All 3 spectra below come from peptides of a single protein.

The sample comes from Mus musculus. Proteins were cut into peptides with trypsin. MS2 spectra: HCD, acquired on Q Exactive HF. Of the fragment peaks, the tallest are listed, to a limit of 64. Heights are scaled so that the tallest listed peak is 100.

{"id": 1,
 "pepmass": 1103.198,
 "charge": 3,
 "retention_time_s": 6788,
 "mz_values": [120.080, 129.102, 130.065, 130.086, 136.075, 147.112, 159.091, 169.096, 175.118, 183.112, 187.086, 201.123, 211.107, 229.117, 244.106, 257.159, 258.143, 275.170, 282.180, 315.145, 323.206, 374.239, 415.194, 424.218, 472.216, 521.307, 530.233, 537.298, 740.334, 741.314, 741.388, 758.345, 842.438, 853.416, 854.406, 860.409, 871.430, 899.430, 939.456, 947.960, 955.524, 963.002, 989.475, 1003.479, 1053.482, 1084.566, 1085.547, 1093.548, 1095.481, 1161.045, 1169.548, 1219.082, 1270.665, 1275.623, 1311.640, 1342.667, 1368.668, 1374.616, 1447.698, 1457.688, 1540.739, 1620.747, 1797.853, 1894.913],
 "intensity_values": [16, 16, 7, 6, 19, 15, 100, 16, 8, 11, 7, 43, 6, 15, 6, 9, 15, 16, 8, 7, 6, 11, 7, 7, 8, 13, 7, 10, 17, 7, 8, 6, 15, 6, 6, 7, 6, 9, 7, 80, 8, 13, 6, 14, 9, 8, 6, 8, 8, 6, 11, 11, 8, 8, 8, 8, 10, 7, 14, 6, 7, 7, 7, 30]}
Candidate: EVWGTNALVEWQPPKDDGNSEITGYFVQK [confident]
Matched peaks: F immonium (120.08); y1-H2O (129.10); y1-NH3 (130.09); Y immonium (136.08); y1 (147.11); W immonium (159.09); a2 (201.12); b2-H2O (211.11); b2 (229.12); internal WG (244.11); y2-H2O (257.16); y2-NH3 (258.14); y2 (275.17); internal WQ (315.15); internal PPK (323.21); y3 (374.24); b3 (415.19); b4 (472.22); y4 (521.31); b7-H2O (740.33); b7-NH3 (741.31); y6 (741.39); b7 (758.35); y7 (842.44); b8-H2O (853.42); b8-NH3 (854.41); b8 (871.43); y16++ (899.43); y17-NH3++ (939.46); y17++ (947.96); y8 (955.52); y9 (1084.57); y20-NH3++ (1161.05); y20++ (1169.55); y21++ (1219.08); y22++ (1275.62); y12 (1342.67); y13 (1457.69); y16 (1797.85); y17 (1894.91)

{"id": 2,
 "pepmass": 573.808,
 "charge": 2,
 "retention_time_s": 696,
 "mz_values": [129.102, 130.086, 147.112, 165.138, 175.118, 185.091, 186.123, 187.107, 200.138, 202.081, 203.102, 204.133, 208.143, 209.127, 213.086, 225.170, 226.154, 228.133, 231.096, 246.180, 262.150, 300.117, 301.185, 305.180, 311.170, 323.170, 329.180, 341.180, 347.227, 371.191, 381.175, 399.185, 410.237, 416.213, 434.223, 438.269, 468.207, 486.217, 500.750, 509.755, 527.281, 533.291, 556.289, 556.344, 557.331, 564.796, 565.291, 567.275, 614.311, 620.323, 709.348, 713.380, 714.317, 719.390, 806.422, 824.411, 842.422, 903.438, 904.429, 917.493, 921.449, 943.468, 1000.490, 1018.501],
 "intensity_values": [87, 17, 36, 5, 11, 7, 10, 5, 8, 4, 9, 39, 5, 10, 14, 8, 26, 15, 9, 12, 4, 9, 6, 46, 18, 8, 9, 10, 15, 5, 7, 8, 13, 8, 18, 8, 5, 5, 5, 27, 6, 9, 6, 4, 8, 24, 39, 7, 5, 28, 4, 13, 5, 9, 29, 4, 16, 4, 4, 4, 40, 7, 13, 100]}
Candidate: KPDSVSVETGK [fairly confident]
Matched peaks: y1-H2O (129.10); y1-NH3 (130.09); y1 (147.11); internal PD-CO (185.09); y2-H2O (186.12); y2-NH3 (187.11); internal ET-CO (203.10); y2 (204.13); b2-H2O (208.14); b2-NH3 (209.13); internal PD (213.09); b2 (226.15); internal ET (231.10); internal PDS (300.12); y3 (305.18); b3-H2O (323.17); b3 (341.18); internal PDSV (399.19); y4-H2O (416.21); y4 (434.22); internal PDSVS (486.22); b10++ (500.75); y10++ (509.76); b5 (527.28); y5 (533.29); prec-H2O++ (564.80); prec-NH3++ (565.29); b6 (614.31); y6 (620.32); b7 (713.38); y7 (719.39); y8 (806.42); b8-H2O (824.41); b8 (842.42); y9-H2O (903.44); y9-NH3 (904.43); y9 (921.45); b9 (943.47); b10 (1000.49); y10 (1018.50)

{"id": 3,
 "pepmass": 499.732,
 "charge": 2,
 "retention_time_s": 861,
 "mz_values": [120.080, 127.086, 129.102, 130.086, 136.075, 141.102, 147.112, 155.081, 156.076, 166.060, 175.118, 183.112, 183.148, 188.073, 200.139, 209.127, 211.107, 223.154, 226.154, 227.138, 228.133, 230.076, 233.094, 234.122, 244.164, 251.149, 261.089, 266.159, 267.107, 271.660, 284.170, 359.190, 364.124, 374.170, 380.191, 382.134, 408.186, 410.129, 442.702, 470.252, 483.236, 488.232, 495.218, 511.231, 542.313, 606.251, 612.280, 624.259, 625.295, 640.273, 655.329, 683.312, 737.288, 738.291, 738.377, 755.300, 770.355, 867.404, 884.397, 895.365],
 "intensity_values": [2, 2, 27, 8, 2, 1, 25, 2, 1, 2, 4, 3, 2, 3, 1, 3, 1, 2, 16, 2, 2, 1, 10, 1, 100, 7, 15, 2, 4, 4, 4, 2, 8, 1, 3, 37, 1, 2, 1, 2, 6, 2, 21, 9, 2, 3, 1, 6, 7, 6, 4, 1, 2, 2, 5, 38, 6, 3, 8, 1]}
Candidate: MEIHEDPK [confident]
Matched peaks: y1-H2O (129.10); y1-NH3 (130.09); y1 (147.11); internal IH-CO (223.15); y2-H2O (226.15); y2-NH3 (227.14); a2 (233.09); y2 (244.16); internal IH (251.15); b2 (261.09); internal HE (267.11); y3 (359.19); internal HED-H2O (364.12); b3 (374.17); internal EIH (380.19); internal HED (382.13); a4 (483.24); y4 (488.23); internal IHED (495.22); b4 (511.23); a5 (612.28); y5 (625.30); b5 (640.27); b6-H2O (737.29); y6 (738.38); b6 (755.30)
Probably co-isolated: INDGQWHK (2+), giving b2 (228.13); y2 (284.17); y3 (470.25); y5 (655.33); y6 (770.36); y7 (884.40)

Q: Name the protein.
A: Myosin-binding protein C, fast-type (Mybpc2, Q5XKE0).

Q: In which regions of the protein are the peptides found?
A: KPDSVSVETGK (53-63), EVWGTNALVEWQPPKDDGNSEITGYFVQK (938-966), MEIHEDPK (1081-1088).

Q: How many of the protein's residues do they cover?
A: Together they cover 48 out of 1136 residues (4%).